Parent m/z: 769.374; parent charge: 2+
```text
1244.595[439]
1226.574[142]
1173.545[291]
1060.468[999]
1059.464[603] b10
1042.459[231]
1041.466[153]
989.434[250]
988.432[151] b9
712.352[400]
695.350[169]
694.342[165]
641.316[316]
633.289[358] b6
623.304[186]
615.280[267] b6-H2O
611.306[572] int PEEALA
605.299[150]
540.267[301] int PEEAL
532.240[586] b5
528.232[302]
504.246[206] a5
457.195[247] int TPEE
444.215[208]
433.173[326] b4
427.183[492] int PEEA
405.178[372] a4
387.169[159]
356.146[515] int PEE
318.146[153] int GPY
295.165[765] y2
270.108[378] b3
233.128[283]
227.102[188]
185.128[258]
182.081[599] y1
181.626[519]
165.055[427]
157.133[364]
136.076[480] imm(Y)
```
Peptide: DGPYVTPEEALAIY
ID confidence: very high
Modifications: none
Formula: C71H104N14O24
Calculated monoisotopic mass: 1536.7348 Da
Share of listed intensity explained: 53%
Cleavages seen: 8 of 13
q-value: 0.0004
Precursor neutral mass: 1536.733 Da
Termini: one end was not made by the enzyme

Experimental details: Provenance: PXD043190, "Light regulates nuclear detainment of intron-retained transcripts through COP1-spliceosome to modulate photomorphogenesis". The sample was prepared from Arabidopsis thaliana. Recorded for this sample: genotype: DCS1 overexpression (YFP tag); treatment: immunoprecipitation bait DCS1 (YFP tag). Proteins were proteolysed with trypsin. Peptides were fragmented with HCD and the spectra were recorded on Orbitrap Fusion.